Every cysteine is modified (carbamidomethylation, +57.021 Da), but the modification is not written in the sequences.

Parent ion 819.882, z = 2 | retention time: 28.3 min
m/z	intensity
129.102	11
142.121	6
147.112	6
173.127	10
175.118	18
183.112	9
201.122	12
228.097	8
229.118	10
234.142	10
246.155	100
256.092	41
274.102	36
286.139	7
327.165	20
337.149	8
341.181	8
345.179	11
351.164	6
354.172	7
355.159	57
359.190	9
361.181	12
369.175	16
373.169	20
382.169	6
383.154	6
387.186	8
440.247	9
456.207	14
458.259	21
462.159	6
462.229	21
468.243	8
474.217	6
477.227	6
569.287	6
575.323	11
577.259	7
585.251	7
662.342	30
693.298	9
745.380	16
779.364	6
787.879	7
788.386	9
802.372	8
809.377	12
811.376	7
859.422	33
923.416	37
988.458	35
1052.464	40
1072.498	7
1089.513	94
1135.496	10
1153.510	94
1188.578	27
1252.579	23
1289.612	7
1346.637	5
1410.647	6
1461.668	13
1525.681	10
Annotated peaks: 175.118 is y(1) +R; 246.155 is y(2) +A; 361.181 is y(3) +D; 462.229 is y(4) +T; 662.342 is y(6) +SL; 809.377 is y(7) +M[Oxidation]; 923.416 is y(8) +N; 1052.464 is y(9) +E; 1153.510 is y(10) +T; 577.259 is y(10)²⁺; 1252.579 is y(11) +V; 1410.647 is y(13) +GT; 1525.681 is y(14) +N[Deamidated]; 229.118 is b(2) +IN[Deamidated]; 286.139 is b(3) +G; 387.186 is b(4) +T; 745.380 is y(7)-CH4SO; 859.422 is y(8)-CH4SO; 988.458 is y(9)-CH4SO; 1089.513 is y(10)-CH4SO; 1135.496 is y(10)-H2O; 1188.578 is y(11)-CH4SO; 1461.668 is y(14)-CH4SO; 369.175 is b(4)-H2O; 468.243 is b(5)-H2O; 569.287 is b(6)-H2O; 201.122 is a(2); 359.190 is a(4); 787.879 is p-CH4SO²⁺; 811.376 is p-NH3²⁺; 256.092 is int N[Deamidated]GT-H2O; 274.102 is int N[Deamidated]GT; 373.169 is int N[Deamidated]GTV; 788.386 is p-CH4SO²⁺ 13C
Proposed peptides:
1. IN[Deamidated]GTVTENM[Oxidation]SLTDAR | 0.99
Modifications: deamidation on N2 and oxidation on M9 | Calculated monoisotopic mass: 1637.7567 Da | Intensity explained: 73% | Cleavages seen: 13 of 14 | Order taken from the database: S10-L11

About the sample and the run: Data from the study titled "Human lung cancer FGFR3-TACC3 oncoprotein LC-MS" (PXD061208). Organism: Homo sapiens. Sample conditions: strain: A549; material: cell lysate immunoprecipitate; genotype: FGFR3 overexpression; extract: anti-FLAG immunoprecipitation. The proteins had been digested by trypsin. Fragment spectra were generated by HCD and measured on Orbitrap Exploris 480.